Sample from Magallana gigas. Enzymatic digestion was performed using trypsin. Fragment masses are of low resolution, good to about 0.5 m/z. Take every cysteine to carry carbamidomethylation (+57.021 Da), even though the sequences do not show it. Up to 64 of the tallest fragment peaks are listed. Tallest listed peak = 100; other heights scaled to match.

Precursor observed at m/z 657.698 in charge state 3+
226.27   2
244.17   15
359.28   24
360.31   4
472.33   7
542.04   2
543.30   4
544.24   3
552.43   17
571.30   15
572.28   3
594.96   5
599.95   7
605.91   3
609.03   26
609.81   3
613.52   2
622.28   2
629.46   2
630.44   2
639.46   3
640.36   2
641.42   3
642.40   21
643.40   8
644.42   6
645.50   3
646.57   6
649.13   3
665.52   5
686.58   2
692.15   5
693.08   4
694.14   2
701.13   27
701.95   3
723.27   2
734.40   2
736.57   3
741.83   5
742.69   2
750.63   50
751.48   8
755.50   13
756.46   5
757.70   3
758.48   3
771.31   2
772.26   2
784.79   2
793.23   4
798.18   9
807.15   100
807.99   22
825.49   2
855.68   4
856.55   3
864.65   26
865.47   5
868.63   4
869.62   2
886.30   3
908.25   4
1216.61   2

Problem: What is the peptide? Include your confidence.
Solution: {"QGLKDVFDEALIAVLDPK": "near certain, 99%"}

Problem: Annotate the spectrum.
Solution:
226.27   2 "y2-H2O"
244.17   15 "y2"
359.28   24 "y3"
360.31   4 "y3 isotope"
472.33   7 "y4"
542.04   2 "none"
543.30   4 "b10-H2O^2+"
544.24   3 "none"
552.43   17 "b10^2+"
571.30   15 "y5"
572.28   3 "y5 isotope"
594.96   5 "none"
599.95   7 "none"
605.91   3 "none"
609.03   26 "b11^2+"
609.81   3 "none"
613.52   2 "none"
622.28   2 "none"
629.46   2 "none"
630.44   2 "none"
639.46   3 "none"
640.36   2 "none"
641.42   3 "b6"
642.40   21 "y6"
643.40   8 "y6 isotope"
644.42   6 "none"
645.50   3 "none"
646.57   6 "none"
649.13   3 "none"
665.52   5 "b12^2+"
686.58   2 "none"
692.15   5 "none"
693.08   4 "none"
694.14   2 "none"
701.13   27 "b13^2+"
701.95   3 "none"
723.27   2 "none"
734.40   2 "none"
736.57   3 "none"
741.83   5 "none"
742.69   2 "none"
750.63   50 "b14^2+"
751.48   8 "none"
755.50   13 "y7"
756.46   5 "y7 isotope"
757.70   3 "none"
758.48   3 "none"
771.31   2 "none"
772.26   2 "none"
784.79   2 "none"
793.23   4 "none"
798.18   9 "b15-H2O^2+"
807.15   100 "b15^2+"
807.99   22 "none"
825.49   2 "none"
855.68   4 "none"
856.55   3 "none"
864.65   26 "b16^2+"
865.47   5 "none"
868.63   4 "y8"
869.62   2 "y8 isotope"
886.30   3 "none"
908.25   4 "none"
1216.61   2 "b11"

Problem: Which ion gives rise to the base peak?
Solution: The annotation at m/z 807.15 is b15^2+, which stands for the first 15 residues (QGLKDVFDEALIAVL), charge 2+.

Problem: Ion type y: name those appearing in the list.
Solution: y2, y3, y4, y5, y6, y7 and y8.

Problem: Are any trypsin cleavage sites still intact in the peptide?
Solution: Total missed: 1 (after K4).

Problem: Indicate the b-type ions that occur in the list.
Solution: b6, b10, b11, b12, b13, b14, b15 and b16.